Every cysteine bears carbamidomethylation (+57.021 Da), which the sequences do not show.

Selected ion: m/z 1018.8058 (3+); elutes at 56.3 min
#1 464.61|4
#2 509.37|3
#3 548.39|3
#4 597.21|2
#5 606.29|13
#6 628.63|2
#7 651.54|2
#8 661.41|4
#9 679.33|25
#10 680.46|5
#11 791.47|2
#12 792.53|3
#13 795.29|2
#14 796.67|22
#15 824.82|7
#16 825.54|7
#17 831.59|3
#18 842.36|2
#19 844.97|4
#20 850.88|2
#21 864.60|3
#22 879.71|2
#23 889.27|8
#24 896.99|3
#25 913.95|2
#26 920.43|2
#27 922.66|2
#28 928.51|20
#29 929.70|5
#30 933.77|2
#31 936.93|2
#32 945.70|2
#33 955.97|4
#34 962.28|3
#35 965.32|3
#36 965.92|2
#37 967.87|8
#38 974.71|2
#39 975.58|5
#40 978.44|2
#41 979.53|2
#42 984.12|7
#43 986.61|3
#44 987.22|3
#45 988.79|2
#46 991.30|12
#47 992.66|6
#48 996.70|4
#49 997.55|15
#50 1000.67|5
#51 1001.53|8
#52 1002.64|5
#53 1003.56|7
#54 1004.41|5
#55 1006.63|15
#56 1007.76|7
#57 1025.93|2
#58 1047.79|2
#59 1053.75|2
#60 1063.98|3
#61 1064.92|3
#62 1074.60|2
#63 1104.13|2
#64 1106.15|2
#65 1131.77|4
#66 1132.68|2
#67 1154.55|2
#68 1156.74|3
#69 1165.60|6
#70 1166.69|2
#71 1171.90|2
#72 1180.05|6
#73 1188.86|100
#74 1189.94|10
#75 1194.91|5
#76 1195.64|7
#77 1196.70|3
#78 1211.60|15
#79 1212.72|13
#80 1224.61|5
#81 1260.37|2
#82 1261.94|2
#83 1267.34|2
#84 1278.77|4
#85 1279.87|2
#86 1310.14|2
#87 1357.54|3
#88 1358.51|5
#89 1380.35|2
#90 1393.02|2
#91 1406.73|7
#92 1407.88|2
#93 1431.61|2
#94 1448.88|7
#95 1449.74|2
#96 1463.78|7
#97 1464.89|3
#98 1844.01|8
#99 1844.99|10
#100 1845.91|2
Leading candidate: GLP(ox)GPP(ox)GAP(ox)GPQGFQGPPGEPGEPGGSGPM(ox)GPR
Match probability: 0.30
Other contenders: GLPGP(ox)P(ox)GAP(ox)GPQGFQGPPGEPGEP(ox)GGSGPMGPR 0.05; none of these 0.65
The doubt is over which residue is modified.
Interpreted peaks, taking the likeliest candidate: y13++ 606.29, b8-H2O 661.41, b8 679.33, b8 iso1 680.46, b9 792.53, y17++ 796.67, y19++ 889.27, b20++ 922.66, y10 928.51, y10 iso1 929.70, y21++ 991.30, b12 1074.60, y25++ 1188.86, y13 1211.60, y13 iso1 1212.72, b14 1278.77, b14 iso1 1279.87, b15 1406.73, b15 iso1 1407.88, b16 1463.78, b16 iso1 1464.89, b20 1844.01, b20 iso1 1844.99

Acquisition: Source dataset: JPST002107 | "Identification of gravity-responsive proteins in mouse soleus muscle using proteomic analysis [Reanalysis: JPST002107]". The sample was obtained from Mus musculus. Sample conditions: strain: C57BL/6J; material: soleus muscle; treatment: hypergravity. For digestion, trypsin was used. The experiment used LTQ Orbitrap Elite as its mass spectrometer. Low-resolution MS/MS; allow 0.5 m/z on fragment masses.